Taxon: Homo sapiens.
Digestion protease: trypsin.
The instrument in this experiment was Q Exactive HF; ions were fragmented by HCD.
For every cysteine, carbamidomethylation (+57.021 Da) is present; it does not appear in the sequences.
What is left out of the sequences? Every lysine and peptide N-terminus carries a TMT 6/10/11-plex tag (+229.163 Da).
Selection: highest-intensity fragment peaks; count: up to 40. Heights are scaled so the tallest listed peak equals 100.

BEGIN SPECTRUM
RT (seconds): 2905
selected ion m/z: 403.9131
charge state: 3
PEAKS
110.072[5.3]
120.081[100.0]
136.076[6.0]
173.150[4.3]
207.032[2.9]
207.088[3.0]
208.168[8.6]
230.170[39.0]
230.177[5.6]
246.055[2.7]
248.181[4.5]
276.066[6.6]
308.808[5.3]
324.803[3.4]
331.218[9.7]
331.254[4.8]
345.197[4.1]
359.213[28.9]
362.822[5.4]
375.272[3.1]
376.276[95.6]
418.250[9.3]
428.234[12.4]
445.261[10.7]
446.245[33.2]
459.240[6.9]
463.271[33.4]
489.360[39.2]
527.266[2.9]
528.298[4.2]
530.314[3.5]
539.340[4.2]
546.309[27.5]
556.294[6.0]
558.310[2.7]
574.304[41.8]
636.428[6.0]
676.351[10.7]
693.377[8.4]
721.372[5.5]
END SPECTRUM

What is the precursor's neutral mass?
M = (m/z − 1.00728) × 3 = 1208.717 Da.

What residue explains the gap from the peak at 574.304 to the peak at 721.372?
The residue mass of phenylalanine (F) is 147.068, which matches the gap of 147.068.

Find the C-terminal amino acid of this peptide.
The residue is lysine (K).

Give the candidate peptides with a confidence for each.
{"GTGEFIK": 0.95}

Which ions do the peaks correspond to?
* 120.081 = Imm-F
* 230.170 = whole tag
* 376.276 = y1
* 445.261 = b3
* 489.360 = y2
* 546.309 = a4
* 556.294 = b4-H2O
* 574.304 = b4
* 636.428 = y3
* 693.377 = a5
* 721.372 = b5

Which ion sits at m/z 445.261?
At m/z 445.261 the ion is b3, which denotes the first 3 residues (GTG), charge 1+.

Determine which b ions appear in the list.
b3, b4 and b5.

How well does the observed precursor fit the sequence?
Error +0.3 ppm vs. calculated m/z 403.9130.

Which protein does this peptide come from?
Chloride channel CLIC-like protein 1 (CLCC1, Q96S66), residues 318 to 324.